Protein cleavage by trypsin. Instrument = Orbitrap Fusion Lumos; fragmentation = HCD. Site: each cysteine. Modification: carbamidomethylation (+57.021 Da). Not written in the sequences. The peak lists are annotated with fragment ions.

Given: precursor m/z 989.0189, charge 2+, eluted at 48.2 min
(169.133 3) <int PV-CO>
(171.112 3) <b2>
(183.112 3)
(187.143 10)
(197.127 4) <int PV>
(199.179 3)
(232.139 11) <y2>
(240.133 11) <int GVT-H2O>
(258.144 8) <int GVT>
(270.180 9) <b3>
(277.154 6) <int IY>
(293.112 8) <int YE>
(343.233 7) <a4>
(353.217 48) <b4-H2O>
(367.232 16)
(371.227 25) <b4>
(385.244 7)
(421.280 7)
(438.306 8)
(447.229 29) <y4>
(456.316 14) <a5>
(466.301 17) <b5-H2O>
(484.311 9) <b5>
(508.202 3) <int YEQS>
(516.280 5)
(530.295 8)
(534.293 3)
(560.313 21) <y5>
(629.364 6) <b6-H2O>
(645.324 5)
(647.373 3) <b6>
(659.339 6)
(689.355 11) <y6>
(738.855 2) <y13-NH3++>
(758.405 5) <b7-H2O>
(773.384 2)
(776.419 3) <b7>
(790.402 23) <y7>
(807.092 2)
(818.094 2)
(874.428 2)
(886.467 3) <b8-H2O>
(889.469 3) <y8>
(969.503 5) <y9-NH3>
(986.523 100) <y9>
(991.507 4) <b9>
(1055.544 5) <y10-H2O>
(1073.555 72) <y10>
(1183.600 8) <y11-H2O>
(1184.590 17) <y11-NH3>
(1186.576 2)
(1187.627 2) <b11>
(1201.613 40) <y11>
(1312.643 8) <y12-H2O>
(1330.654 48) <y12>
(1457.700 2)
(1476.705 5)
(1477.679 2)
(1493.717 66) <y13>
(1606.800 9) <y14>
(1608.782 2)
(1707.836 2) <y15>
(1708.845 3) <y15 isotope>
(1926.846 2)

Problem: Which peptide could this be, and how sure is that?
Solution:
1) LGVTIYEQSPVTEISQGR (very high, 99%)

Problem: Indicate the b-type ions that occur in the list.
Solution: b2, b3, b4, b5, b6, b7, b9 and b11.

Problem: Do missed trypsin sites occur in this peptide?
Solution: There are none.

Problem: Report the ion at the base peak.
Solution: The ion observed at m/z 986.523 is y9. It represents the last 9 residues (PVTEISQGR), charge 1+.

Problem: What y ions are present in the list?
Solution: y2, y4, y5, y6, y7, y8, y9, y10, y11, y12, y13, y14 and y15.